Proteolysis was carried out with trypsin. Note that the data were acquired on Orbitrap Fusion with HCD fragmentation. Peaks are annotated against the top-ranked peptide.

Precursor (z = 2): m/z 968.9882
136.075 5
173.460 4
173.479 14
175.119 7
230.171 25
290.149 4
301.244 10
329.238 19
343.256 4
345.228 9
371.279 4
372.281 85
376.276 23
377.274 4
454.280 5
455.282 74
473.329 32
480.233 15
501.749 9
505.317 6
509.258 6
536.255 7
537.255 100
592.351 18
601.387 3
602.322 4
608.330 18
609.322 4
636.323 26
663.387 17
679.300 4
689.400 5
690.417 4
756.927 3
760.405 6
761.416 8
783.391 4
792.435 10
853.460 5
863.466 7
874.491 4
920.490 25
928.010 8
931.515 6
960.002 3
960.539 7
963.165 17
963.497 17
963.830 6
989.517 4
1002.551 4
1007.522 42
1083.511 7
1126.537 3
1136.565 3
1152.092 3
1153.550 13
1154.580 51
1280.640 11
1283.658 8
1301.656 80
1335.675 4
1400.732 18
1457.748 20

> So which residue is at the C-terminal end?
Lysine, K.

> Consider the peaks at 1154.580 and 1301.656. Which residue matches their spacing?
Gap: 147.076 | Match: phenylalanine (F) | Residue mass: 147.068

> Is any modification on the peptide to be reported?
Yes. The peptide carries the following: a TMT 6/10/11-plex tag on the N-terminus, trioxidation on C2 and a TMT 6/10/11-plex tag on K14.

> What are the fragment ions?
376.28: y1
505.32: y2
592.35: y3
663.39: y4
792.44: y5
863.47: y6
920.49: y7
1007.52: y8
1154.58: y9
1301.66: y10
1400.73: y11
1457.75: y12
329.24: b1
480.23: b2
537.26: b3
636.32: b4
783.39: b5
989.52: y8-18
1283.66: y10-18
301.24: a1
509.26: a3
608.33: a4
230.17: tag ion

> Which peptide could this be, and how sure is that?
[TMT6plex]-VC[Trioxidation]GVFFSGAEASEK[TMT6plex] [probable, 90%]

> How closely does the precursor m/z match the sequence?
The m/z should be 968.9900 in theory, so the error is -1.8 ppm.